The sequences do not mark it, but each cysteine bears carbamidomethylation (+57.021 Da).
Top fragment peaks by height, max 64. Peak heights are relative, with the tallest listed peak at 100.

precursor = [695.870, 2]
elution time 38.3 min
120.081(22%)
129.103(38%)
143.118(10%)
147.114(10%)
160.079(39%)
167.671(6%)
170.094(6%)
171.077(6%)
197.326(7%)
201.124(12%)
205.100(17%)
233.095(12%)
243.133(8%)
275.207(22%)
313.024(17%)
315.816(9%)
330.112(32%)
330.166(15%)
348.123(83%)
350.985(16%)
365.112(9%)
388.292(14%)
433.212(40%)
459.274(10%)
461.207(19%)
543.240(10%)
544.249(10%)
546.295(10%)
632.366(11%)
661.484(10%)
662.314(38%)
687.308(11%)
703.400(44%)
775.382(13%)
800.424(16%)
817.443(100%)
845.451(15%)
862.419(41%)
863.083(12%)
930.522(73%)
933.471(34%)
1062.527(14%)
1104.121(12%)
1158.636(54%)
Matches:
- MTDLLNAEDIKK [99%]
Formula: C59H103N15O21S | Theoretical neutral mass: 1389.7174 Da | Protein: Parvalbumin alpha (PVALB, P20472) | Residues: 3-14 | Species: Homo sapiens | Residues whose order the peaks leave open: M1-T2, E8-D9
Peak labels:
129.103 y1-H2O
147.114 y1
205.100 a2
233.095 b2
275.207 y2
330.112 b3-H2O
330.166 int. TDL
348.123 b3
388.292 y3
433.212 a4
461.207 b4
632.366 y5
703.400 y6
800.424 y7-NH3
817.443 y7
930.522 y8
1158.636 y10

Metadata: The sample analysed here came from Homo sapiens. Fragmentation was carried out by HCD.